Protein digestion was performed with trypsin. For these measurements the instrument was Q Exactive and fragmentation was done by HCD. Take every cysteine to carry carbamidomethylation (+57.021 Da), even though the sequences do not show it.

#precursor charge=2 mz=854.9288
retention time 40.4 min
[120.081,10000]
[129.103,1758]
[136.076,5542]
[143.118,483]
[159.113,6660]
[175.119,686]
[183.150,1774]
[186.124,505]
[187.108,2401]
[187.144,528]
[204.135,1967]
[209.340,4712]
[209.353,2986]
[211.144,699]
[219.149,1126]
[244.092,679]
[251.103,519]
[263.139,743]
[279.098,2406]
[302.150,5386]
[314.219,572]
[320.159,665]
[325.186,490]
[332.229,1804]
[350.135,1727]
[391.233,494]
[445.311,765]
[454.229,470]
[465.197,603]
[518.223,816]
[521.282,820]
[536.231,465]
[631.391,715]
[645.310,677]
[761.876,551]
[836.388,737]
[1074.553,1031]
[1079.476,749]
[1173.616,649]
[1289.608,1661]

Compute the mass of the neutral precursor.
1707.843 Da; that is (m/z − 1.00728) times 2.

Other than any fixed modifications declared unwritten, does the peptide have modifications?
No modification to report.

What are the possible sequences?
SVYDAVANEEWLKGK (confidence 99%)

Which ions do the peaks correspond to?
- 204.14: y2
- 332.23: y3
- 445.31: y4
- 631.39: y5
- 1074.55: y9
- 1173.62: y10
- 761.88: y13^2+
- 187.11: b2
- 465.20: b4
- 536.23: b5
- 129.10: y1-H2O
- 186.12: y2-H2O
- 314.22: y3-H2O
- 518.22: b5-H2O
- 159.11: a2
- 350.14: internal YDA
- 136.08: Imm-Y